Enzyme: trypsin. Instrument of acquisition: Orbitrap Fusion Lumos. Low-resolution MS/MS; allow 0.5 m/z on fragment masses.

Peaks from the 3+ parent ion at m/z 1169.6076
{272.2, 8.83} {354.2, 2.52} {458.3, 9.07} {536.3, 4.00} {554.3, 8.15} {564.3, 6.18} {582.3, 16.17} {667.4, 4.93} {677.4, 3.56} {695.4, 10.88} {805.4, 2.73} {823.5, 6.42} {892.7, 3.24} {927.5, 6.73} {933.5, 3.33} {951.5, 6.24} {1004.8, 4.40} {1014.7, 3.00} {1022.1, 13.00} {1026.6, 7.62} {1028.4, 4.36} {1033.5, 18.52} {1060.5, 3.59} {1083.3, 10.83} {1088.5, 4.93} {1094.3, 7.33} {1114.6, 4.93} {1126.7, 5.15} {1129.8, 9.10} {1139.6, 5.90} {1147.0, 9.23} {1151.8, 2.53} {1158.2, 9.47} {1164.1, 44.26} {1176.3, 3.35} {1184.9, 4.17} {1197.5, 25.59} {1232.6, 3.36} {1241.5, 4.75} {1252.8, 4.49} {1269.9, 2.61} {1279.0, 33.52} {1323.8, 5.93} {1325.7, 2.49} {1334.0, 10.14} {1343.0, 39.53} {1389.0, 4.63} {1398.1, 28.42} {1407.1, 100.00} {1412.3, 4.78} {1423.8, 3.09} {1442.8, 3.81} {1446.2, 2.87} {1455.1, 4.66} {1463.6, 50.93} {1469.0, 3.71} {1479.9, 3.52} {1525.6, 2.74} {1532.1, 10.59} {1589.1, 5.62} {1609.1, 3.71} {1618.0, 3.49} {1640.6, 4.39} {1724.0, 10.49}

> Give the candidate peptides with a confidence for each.
EVTDHIQQYTQVGGARPFGVALIVGGIQNGEPR
Probability: 0.99

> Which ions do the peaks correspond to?
y(2) at 272.2 | y(4) at 458.3 | y(9) at 927.5 | y(10) at 1026.6 | y(11) at 1139.6 | y(12) at 1252.8 | y(13) at 1323.8 | y(15) at 1479.9 | y(17) at 1724.0 | y(20)++ at 1004.8 | y(21)++ at 1033.5 | y(23)++ at 1147.0 | y(25)++ at 1279.0 | y(26)++ at 1343.0 | y(27)++ at 1407.1 | y(28)++ at 1463.6 | y(29)++ at 1532.1 | b(5) at 582.3 | b(6) at 695.4 | b(7) at 823.5 | b(8) at 951.5 | b(9) at 1114.6 | b(12) at 1442.8 | b(16)++ at 892.7 | b(18)++ at 1014.7 | b(22)++ at 1184.9 | b(23)++ at 1241.5 | b(29)++ at 1525.6 | y(25)-H2O++ at 1269.9 | y(26)-H2O++ at 1334.0 | y(27)-H2O++ at 1398.1 | b(5)-H2O at 564.3 | b(6)-H2O at 677.4 | b(8)-H2O at 933.5 | b(11)-H2O at 1325.7 | a(6) at 667.4 | y(5)-H2O or a(5) at 554.3 | y(24)++ or b(10)-H2O at 1197.5 | p-H2O+++ at 1164.1

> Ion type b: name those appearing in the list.
b5, b6, b7, b8, b9, b12, b16, b18, b22, b23 and b29.

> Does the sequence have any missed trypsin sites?
Count: 0.

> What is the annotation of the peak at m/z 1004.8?
That peak, m/z 1004.8, is y(20)++: the last 20 residues (GARPFGVALIVGGIQNGEPR), charge 2+.